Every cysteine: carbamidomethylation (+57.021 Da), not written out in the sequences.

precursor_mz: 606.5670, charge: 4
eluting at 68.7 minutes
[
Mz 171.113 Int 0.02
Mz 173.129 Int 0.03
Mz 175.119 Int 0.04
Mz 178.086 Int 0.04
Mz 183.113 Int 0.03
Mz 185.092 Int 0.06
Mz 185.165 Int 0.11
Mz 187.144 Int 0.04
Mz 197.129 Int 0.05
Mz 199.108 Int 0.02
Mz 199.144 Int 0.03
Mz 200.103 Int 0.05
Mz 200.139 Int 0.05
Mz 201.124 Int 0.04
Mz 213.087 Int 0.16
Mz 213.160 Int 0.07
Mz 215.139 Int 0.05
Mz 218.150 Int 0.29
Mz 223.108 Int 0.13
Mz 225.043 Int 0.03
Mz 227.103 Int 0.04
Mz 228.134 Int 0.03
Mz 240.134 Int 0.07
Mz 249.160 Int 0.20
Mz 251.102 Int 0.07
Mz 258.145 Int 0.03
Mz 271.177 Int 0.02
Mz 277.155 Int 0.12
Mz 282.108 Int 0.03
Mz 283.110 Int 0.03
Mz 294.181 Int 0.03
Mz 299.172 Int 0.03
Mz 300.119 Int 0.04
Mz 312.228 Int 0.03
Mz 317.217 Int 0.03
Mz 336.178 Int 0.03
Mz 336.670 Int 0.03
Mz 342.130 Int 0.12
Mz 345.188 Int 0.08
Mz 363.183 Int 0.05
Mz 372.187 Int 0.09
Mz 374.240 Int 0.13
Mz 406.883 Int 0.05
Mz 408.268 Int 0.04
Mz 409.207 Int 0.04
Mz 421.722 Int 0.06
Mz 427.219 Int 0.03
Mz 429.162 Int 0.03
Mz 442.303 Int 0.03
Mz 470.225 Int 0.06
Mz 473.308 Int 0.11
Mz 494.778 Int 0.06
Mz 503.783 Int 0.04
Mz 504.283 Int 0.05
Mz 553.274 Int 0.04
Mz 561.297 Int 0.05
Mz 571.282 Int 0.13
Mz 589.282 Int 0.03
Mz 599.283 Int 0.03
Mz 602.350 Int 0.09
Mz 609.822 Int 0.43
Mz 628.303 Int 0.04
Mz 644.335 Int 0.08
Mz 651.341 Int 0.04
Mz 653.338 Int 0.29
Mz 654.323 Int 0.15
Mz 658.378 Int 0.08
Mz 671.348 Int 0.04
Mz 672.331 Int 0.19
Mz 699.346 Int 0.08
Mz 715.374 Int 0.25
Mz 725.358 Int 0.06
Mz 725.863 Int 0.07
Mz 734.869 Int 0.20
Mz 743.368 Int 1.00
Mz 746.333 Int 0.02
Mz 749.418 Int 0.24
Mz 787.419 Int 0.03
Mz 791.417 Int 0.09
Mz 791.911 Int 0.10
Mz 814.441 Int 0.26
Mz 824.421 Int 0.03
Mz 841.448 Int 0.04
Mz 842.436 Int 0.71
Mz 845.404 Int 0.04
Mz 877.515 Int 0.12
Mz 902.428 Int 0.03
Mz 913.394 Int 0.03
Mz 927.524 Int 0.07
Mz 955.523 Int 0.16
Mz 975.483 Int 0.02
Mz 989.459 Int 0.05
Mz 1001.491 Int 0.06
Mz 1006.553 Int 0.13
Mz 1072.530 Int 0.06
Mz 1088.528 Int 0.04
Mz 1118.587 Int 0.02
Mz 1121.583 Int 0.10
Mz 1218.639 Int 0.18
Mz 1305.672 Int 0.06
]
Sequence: TSRPETAVLYSPDEKFEVGVAK
Posterior probability: 99%
Error: +0.4 ppm | Intensity explained: 83% | Bond coverage: 17 of 21 | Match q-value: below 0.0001 | Protein match: Transketolase (tktb, A0A8C4HB22) | Taxon: Dicentrarchus labrax | Neutral mass: 2422.239 Da
Labelled peaks:
m/z 743.368: b(7)
m/z 842.436: b(8)
m/z 609.822: y(11)++
m/z 218.150: y(2)
m/z 653.338: y(12)++
m/z 814.441: a(8)
m/z 715.374: a(7)
m/z 749.418: y(7)
m/z 734.869: y(13)++
m/z 249.160: internal LY-CO
m/z 672.331: b(6)
m/z 1218.639: y(11)
m/z 955.523: b(9)
m/z 213.087: internal PD
m/z 654.323: b(6)-H2O
m/z 374.240: y(4)
m/z 571.282: b(5)
m/z 223.108: internal YS-CO
m/z 1006.553: y(9)
m/z 877.515: y(8)
m/z 277.155: internal LY
m/z 342.130: internal PDE
m/z 185.165: internal VL-CO
m/z 473.308: y(5)
m/z 1121.583: y(10)
m/z 791.417: y(14)++
m/z 372.187: b(7)++
m/z 602.350: y(6)
m/z 644.335: y(12)-H2O++
m/z 345.188: b(3)
m/z 251.102: internal YS
m/z 240.134: internal EK-H2O
m/z 213.160: internal VL
m/z 927.524: a(9)
m/z 725.863: y(13)-H2O++
m/z 185.092: internal SP
m/z 1305.672: y(12)
m/z 470.225: internal PDEK
m/z 421.722: b(8)++
m/z 725.358: b(7)-H2O
m/z 494.778: y(9)-H2O++
m/z 561.297: y(10)++
m/z 363.183: b(7)-H2O++
m/z 406.883: y(11)+++
m/z 200.139: y(2)-H2O
m/z 504.283: internal KFEV
m/z 300.119: internal SPD
m/z 227.103: internal PE
m/z 503.783: y(9)++
m/z 553.274: b(5)-H2O
m/z 201.124: y(2)-NH3
m/z 336.670: b(6)++
m/z 228.134: internal GVA
m/z 317.217: y(3)
m/z 429.162: internal SPDE
m/z 282.108: internal SPD-H2O
m/z 258.145: internal EK
m/z 824.421: b(8)-H2O
m/z 171.113: internal AV
m/z 746.333: internal PDEKFE
m/z 1118.587: b(10)
m/z 199.108: internal PE-CO

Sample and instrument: Sample organism: Dicentrarchus labrax. Sample details: material: liver; time: 85 days of feeding. The protease here was trypsin. Acquisition was done on Q Exactive.